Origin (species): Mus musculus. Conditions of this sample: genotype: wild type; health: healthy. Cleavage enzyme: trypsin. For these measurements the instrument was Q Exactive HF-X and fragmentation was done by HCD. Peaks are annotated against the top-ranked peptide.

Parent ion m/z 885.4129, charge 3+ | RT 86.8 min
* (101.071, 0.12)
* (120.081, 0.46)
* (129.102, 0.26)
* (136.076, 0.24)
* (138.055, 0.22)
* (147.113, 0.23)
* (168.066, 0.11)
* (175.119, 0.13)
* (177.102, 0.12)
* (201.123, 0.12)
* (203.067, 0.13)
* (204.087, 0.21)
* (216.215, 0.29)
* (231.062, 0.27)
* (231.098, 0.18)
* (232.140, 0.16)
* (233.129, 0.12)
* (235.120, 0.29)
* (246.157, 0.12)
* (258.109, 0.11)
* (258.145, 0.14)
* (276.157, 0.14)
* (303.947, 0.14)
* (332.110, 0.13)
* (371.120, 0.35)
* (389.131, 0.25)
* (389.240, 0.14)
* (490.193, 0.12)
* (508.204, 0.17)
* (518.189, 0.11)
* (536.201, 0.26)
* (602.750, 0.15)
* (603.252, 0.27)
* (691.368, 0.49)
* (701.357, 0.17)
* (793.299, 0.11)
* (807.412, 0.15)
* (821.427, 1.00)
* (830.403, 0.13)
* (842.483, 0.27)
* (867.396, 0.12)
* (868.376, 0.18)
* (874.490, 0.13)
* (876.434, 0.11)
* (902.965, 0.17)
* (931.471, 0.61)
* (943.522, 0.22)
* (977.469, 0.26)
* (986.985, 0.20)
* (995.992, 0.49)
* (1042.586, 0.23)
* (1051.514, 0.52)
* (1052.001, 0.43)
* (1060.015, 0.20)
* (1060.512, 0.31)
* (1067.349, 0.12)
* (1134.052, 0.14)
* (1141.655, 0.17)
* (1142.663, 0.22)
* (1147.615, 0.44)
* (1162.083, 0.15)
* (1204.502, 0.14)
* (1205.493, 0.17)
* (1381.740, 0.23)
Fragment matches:
  147.113 y1 +K
  276.157 y2 +E
  389.240 y3 +L
  1147.615 y9
  1381.740 y11 +PH
  691.368 y11++
  821.427 y13++ +PY
  902.965 y14++ +Y
  931.471 y15++ +G
  995.992 y16++ +E
  1060.015 y17++ +Q
  231.062 b2 +DD
  332.110 b3 +T
  389.131 b4 +G
  536.201 b5 +F
  793.299 b7 +QE
  129.102 y1-H2O
  258.145 y2-H2O
  986.985 y16-H2O++
  1051.514 y17-NH3++
  371.120 b4-H2O
  518.189 b5-H2O
  203.067 a2
  508.204 a5
  235.120 int(PH)
  258.109 int(QE)
  101.071 immonium Q
  120.081 immonium F
  136.076 immonium Y
  1060.512 y17++ iso1
Rank 1: DDTGFQEGYPYPHPHTLYFLEK (0.99)
Molecular formula: C125H168N28O37
Calculated mass: 2653.2125 Da
Mass error: +1.6 ppm
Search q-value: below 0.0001
Organism: Mus musculus
Precursor neutral mass: 2653.217 Da